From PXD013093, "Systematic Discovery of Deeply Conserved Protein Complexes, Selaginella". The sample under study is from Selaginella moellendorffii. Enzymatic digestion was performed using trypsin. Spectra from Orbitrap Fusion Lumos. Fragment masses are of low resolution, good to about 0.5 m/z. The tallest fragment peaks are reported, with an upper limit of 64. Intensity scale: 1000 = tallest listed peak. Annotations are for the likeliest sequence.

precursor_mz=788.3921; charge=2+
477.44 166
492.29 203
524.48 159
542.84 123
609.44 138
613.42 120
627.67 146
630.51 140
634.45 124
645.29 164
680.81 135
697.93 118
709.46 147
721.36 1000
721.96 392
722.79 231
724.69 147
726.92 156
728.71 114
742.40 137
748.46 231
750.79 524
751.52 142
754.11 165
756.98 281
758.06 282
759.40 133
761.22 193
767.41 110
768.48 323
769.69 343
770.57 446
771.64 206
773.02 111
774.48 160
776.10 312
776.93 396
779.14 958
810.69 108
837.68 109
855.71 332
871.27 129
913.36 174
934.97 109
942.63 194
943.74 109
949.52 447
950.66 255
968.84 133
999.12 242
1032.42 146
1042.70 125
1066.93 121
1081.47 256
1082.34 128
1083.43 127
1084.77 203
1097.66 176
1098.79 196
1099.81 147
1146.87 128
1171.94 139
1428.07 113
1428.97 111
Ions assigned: y5 at 492.29, b6-H2O at 609.44, y7 at 634.45, y8 at 721.36, b7 at 742.40, prec-H2O++ at 779.14, b8 at 855.71, b9 at 942.63, b9 M+1 at 943.74, y10 at 949.52, y10 M+1 at 950.66, b11 at 1084.77
Call: VLDLSVDLSAASAADE - 90%
Mods: none
Elemental formula: C66H110N16O28
Theoretical neutral mass: 1574.7675 Da
Mass error: +1.3 ppm
Matched intensity: 30%
Bond coverage: 5 of 15
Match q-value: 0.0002
Stretches of unproven order: V1-V6, S12-E16